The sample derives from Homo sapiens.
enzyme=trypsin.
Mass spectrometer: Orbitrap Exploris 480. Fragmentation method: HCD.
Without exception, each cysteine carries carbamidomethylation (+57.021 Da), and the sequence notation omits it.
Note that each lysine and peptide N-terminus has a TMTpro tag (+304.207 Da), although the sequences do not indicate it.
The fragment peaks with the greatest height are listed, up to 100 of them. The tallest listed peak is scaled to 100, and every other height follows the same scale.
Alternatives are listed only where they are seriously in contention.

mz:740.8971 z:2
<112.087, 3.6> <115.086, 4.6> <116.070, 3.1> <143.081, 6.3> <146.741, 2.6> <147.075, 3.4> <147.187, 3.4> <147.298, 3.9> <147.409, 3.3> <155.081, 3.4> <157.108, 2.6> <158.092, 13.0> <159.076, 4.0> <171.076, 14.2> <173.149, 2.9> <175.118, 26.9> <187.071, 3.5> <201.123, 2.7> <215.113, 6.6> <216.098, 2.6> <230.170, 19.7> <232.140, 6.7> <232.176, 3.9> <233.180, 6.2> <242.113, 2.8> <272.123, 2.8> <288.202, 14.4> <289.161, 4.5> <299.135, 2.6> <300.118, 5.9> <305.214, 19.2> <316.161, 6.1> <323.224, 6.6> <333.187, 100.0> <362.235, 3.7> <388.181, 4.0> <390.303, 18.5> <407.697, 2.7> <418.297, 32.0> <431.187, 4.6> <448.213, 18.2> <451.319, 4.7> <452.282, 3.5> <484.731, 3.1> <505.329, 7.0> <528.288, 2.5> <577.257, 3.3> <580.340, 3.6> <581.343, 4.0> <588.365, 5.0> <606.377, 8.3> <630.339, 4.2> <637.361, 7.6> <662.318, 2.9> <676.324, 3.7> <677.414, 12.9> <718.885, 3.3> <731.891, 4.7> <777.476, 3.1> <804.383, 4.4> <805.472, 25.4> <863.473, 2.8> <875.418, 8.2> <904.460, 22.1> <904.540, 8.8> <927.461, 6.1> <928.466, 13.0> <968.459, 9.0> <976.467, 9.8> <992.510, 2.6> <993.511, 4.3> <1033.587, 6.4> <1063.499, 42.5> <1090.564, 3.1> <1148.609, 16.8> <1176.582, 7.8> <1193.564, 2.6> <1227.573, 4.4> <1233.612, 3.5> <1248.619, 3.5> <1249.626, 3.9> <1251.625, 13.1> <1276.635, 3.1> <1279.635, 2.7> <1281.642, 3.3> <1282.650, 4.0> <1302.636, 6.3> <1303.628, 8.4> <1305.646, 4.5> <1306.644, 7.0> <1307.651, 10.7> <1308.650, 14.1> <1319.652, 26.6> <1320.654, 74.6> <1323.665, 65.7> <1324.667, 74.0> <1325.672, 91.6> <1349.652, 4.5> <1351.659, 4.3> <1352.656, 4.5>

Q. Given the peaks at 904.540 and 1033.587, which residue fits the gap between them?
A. Taking the difference yields 129.047, in agreement with glutamate (E), residue mass 129.043.

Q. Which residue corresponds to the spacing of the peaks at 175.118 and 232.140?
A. The difference is 57.022, which corresponds to glycine (G), residue mass 57.021.

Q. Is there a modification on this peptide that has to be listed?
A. The answer is no.

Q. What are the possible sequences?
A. ISTAQVEDTGR, secure, 99%

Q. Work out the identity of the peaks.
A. 112.087 is R-17 immonium, 157.108 is y1-18, 158.092 is y1-17, 175.118 is y1, 215.113 is y2-17, 232.140 is y2, 305.214 is cleaved tag, 316.161 is y3-17, 333.187 is y3, 388.181 is internal STAQ, 390.303 is a1, 418.297 is b1, 431.187 is y4-17, 448.213 is y4, 505.329 is b2, 577.257 is y5, 588.365 is b3-18, 606.377 is b3, 676.324 is y6, 677.414 is b4, 731.891 is precursor-18^2, 777.476 is a5, 804.383 is y7, 805.472 is b5, 875.418 is y8, 904.540 is b6, 976.467 is y9, 1033.587 is b7, 1063.499 is y10, 1148.609 is b8

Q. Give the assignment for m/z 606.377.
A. The peak at m/z 606.377 is assigned to b3, which represents the first 3 residues (IST), charge 1+.

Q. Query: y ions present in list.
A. y1, y2, y3, y4, y5, y6, y7, y8, y9 and y10.

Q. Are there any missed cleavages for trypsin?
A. Zero.

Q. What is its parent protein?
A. Hemicentin-1 (HMCN1, Q96RW7), residues 3586 to 3596.